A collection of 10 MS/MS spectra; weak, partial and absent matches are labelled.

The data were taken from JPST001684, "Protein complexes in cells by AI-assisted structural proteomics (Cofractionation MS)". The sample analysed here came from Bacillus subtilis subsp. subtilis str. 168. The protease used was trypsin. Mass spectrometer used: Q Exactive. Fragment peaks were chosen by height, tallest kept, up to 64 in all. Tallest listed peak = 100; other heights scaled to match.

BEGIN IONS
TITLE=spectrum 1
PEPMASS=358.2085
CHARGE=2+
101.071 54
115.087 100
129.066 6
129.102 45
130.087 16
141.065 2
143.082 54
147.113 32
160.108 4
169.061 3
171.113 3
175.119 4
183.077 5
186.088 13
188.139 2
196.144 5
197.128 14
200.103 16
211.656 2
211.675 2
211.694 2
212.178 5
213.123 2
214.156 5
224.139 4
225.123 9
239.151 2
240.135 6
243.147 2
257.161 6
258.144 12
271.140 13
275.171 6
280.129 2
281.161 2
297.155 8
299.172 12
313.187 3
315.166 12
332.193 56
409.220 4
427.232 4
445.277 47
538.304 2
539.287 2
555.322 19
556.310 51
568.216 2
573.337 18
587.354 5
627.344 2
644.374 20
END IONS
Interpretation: AAQLGQK (prob. 95%)
Chemical formula: C30H54N10O10
Precursor mass error: +0.0 ppm
Intensity explained: 82%
Protein match: Dihydrolipoyl dehydrogenase (pdhD, P21880)
Ions assigned:
* 101.07 = imm Q
* 115.09 = a2
* 129.10 = y1-18
* 130.09 = y1-17
* 143.08 = b2
* 147.11 = y1
* 171.11 = internal-LG
* 186.09 = internal-GQ
* 200.10 = internal-AQ
* 243.15 = a3
* 257.16 = y2-18
* 258.14 = y2-17
* 271.14 = b3
* 275.17 = y2
* 299.17 = internal-QLG
* 313.19 = internal-AQL
* 315.17 = y3-17
* 332.19 = y3
* 427.23 = internal-QLGQ
* 445.28 = y4
* 556.31 = y5-17
* 573.34 = y5
* 627.34 = y6-17
* 644.37 = y6

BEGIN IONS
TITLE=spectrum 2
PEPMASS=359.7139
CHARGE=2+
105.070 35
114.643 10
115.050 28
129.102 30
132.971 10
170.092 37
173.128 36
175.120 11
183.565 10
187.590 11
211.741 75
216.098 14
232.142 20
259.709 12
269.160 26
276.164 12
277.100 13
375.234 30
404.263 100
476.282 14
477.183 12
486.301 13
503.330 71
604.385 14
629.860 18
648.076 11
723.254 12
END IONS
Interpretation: GGTVTRK (prob. 70%) / another sequence or form (prob. 30%)
Ions assigned:
* 115.05 = b2
* 129.10 = y1-18
* 216.10 = b3
* 404.26 = y3
* 486.30 = y4-17
* 503.33 = y4

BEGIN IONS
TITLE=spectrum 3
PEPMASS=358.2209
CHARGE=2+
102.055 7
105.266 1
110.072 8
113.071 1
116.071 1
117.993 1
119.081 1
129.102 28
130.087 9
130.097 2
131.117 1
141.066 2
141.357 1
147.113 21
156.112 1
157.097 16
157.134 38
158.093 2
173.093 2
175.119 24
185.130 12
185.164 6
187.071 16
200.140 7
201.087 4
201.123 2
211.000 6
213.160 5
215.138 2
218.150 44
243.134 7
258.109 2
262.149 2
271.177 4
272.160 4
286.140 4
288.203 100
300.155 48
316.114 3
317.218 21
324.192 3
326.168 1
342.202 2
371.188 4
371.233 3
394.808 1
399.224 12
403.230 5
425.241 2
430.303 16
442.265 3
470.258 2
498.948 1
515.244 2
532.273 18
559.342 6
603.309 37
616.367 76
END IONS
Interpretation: VGELVAK (prob. 95%)
Chemical formula: C32H58N8O10
Precursor mass error: -0.5 ppm
Intensity explained: 49%
Protein match: Large ribosomal subunit protein uL18 (rplR, P46899)
Ions assigned:
* 102.06 = imm E
* 129.10 = a2
* 130.09 = y1-17
* 147.11 = y1
* 157.10 = b2
* 200.14 = y2-18
* 201.12 = y2-17
* 218.15 = y2
* 286.14 = b3
* 300.16 = internal-GEL
* 317.22 = y3
* 324.19 = internal-ELV-18
* 342.20 = internal-ELV
* 371.23 = a4
* 399.22 = b4
* 430.30 = y4
* 559.34 = y5
* 616.37 = y6

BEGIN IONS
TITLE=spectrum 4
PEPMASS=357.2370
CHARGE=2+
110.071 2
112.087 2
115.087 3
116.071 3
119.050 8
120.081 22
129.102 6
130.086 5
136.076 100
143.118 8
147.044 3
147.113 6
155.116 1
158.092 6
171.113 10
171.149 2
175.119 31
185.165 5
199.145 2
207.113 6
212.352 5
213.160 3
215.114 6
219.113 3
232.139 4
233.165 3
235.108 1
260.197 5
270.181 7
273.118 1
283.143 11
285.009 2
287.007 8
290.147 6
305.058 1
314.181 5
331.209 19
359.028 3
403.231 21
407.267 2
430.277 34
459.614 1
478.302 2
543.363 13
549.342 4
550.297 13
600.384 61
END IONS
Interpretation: IGIVVGR (prob. 98%)
Chemical formula: C32H60N10O8
Precursor mass error: -0.2 ppm
Intensity explained: 46%
Protein match: 6,7-dimethyl-8-ribityllumazine synthase (ribH, P11998)
Ions assigned:
* 112.09 = imm R-17
* 143.12 = a2
* 158.09 = y1-17
* 171.11 = b2
* 171.15 = internal-VV-28
* 175.12 = y1
* 185.17 = internal-IV-28
* 199.15 = internal-VV
* 213.16 = internal-IV
* 215.11 = y2-17
* 232.14 = y2
* 270.18 = internal-GIV
* 314.18 = y3-17
* 331.21 = y3
* 430.28 = y4
* 543.36 = y5
* 600.38 = y6

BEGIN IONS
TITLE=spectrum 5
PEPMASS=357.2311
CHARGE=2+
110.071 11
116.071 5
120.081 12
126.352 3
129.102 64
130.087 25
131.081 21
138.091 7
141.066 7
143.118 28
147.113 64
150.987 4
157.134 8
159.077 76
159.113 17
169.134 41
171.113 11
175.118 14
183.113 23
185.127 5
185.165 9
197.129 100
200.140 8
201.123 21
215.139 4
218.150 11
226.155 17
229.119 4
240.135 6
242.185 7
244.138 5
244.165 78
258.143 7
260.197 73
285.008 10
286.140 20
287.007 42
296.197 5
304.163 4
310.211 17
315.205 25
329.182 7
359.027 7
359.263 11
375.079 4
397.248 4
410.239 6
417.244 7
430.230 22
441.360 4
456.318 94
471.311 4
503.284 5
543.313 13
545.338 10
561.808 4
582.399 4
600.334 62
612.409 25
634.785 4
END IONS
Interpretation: TGVPVIK (prob. 95%)
Chemical formula: C33H60N8O9
Precursor mass error: -0.9 ppm
Intensity explained: 41%
Protein match: Signal recognition particle receptor FtsY (ftsY, P51835)
Ions assigned:
* 129.10 = y1-18
* 130.09 = y1-17
* 131.08 = a2
* 141.07 = b2-18
* 147.11 = y1
* 159.08 = b2
* 240.14 = b3-18
* 242.19 = y2-18
* 258.14 = b3
* 260.20 = y2
* 296.20 = internal-VPV
* 310.21 = internal-PVI
* 359.26 = y3
* 456.32 = y4
* 612.41 = y6

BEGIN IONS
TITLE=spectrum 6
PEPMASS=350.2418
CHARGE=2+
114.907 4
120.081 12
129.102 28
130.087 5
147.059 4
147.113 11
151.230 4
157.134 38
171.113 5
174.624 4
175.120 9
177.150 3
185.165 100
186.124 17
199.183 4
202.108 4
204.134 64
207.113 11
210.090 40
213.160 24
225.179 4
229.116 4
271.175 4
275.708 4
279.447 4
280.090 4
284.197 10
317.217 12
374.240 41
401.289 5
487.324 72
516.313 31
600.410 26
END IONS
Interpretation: VLLGLGK (prob. 98%)
Chemical formula: C33H62N8O8
Precursor mass error: -0.0 ppm
Intensity explained: 68%
Protein match: SsrA-binding protein (smpB, O32230)
Ions assigned:
* 129.10 = y1-18
* 130.09 = y1-17
* 147.11 = y1
* 171.11 = internal-LG
* 185.17 = a2
* 186.12 = y2-18
* 204.13 = y2
* 213.16 = b2
* 284.20 = internal-LLG
* 317.22 = y3
* 374.24 = y4
* 487.32 = y5
* 600.41 = y6

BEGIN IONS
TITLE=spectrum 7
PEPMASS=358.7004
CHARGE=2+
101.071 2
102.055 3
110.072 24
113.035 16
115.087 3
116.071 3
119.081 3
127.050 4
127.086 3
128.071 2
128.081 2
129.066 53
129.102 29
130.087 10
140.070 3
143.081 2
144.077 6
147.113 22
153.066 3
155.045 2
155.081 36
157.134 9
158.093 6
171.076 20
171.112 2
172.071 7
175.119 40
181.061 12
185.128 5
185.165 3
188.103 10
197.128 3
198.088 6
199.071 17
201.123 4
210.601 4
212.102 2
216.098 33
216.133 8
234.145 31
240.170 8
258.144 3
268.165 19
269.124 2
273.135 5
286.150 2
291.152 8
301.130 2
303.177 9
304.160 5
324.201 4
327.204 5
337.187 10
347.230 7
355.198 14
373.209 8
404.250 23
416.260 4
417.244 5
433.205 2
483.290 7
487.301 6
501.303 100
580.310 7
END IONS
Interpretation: TNPGLSK (prob. 90%)
Chemical formula: C30H53N9O11
Precursor mass error: -0.3 ppm
Intensity explained: 48%
Protein match: General stress protein 16U (yceD, P80875)
Ions assigned:
* 129.10 = y1-18
* 130.09 = y1-17
* 147.11 = y1
* 188.10 = a2
* 198.09 = b2-18
* 199.07 = b2-17
* 216.10 = b2
* 216.13 = y2-18
* 234.15 = y2
* 258.14 = internal-GLS
* 268.17 = internal-PGL
* 269.12 = internal-NPG
* 347.23 = y3
* 355.20 = internal-PGLS
* 404.25 = y4
* 483.29 = y5-18
* 501.30 = y5

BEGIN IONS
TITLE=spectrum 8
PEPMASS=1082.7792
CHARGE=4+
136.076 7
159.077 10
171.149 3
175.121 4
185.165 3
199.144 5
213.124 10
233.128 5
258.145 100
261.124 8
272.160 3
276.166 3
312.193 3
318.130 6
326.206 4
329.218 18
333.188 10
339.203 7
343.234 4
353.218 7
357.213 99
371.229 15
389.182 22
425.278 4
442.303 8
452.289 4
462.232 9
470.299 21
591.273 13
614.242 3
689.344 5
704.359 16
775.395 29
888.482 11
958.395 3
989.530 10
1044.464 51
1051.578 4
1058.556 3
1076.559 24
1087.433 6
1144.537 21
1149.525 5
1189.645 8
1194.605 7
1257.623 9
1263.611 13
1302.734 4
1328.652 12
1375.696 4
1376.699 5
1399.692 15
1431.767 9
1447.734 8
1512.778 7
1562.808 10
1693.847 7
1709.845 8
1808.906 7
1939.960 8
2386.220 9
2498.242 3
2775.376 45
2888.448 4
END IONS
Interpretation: TTDVTGIIHLPEGVEM(ox)VMPGDNTEMNVELISTIAIEEGTR (prob. 85%) / TTDVTGIIHLPEGVEMVM(ox)PGDNTEMNVELISTIAIEEGTR (prob. 15%)
Chemical formula: C183H303N47O67S3
Precursor mass error: -0.8 ppm
Intensity explained: 39%
Protein match: Elongation factor Tu (tuf, P33166)
Ions assigned under the best match:
* 175.12 = y1
* 258.15 = internal-VTG
* 272.16 = internal-TGI
* 276.17 = y2
* 318.13 = b3
* 333.19 = y3
* 371.23 = internal-VTGI
* 462.23 = y4
* 591.27 = y5
* 614.24 = internal-PGDNTE
* 704.36 = y6
* 775.40 = y7
* 888.48 = y8
* 989.53 = y9
* 1051.58 = b10
* 1058.56 = y10-18
* 1076.56 = y10
* 1189.65 = y11
* 1302.73 = y12
* 1431.77 = y13
* 1562.81 = b15
* 1709.85 = b16
* 1808.91 = b17
* 1939.96 = b18

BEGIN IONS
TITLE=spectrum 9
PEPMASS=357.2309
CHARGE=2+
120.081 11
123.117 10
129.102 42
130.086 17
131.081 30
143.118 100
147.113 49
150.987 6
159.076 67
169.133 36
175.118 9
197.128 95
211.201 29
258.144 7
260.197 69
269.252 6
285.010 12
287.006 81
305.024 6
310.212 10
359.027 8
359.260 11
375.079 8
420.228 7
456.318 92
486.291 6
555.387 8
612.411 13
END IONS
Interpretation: TGVPVIK (prob. 98%)
Chemical formula: C33H60N8O9
Precursor mass error: -1.5 ppm
Intensity explained: 63%
Protein match: Signal recognition particle receptor FtsY (ftsY, P51835)
Ions assigned:
* 129.10 = y1-18
* 130.09 = y1-17
* 131.08 = a2
* 147.11 = y1
* 159.08 = b2
* 169.13 = internal-VP-28
* 197.13 = internal-VP
* 258.14 = b3
* 260.20 = y2
* 310.21 = internal-PVI
* 456.32 = y4
* 555.39 = y5
* 612.41 = y6

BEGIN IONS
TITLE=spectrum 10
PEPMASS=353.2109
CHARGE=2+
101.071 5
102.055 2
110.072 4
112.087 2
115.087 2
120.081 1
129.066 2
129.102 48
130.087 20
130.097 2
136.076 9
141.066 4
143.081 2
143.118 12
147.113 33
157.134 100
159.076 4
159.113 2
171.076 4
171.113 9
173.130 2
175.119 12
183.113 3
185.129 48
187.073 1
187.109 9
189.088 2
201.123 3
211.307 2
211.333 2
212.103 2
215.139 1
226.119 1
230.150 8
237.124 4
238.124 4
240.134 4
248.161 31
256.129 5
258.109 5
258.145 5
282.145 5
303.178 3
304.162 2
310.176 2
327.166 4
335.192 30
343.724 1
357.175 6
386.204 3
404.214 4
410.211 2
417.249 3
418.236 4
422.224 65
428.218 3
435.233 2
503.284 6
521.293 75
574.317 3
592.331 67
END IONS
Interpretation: LAVSSTK (prob. 98%)
Chemical formula: C30H56N8O11
Precursor mass error: +0.6 ppm
Intensity explained: 82%
Protein match: 3-oxoacyl-[acyl-carrier-protein] synthase 2 (fabF, O34340)
Ions assigned:
* 129.10 = y1-18
* 130.09 = y1-17
* 143.12 = internal-AV-28
* 147.11 = y1
* 157.13 = a2
* 159.11 = internal-VS-28
* 171.08 = internal-ST-18
* 171.11 = internal-AV
* 185.13 = b2
* 187.11 = internal-VS
* 189.09 = internal-ST
* 230.15 = y2-18
* 240.13 = internal-AVS-18
* 248.16 = y2
* 258.15 = internal-AVS
* 335.19 = y3
* 404.21 = y4-18
* 422.22 = y4
* 503.28 = y5-18
* 521.29 = y5
* 574.32 = y6-18
* 592.33 = y6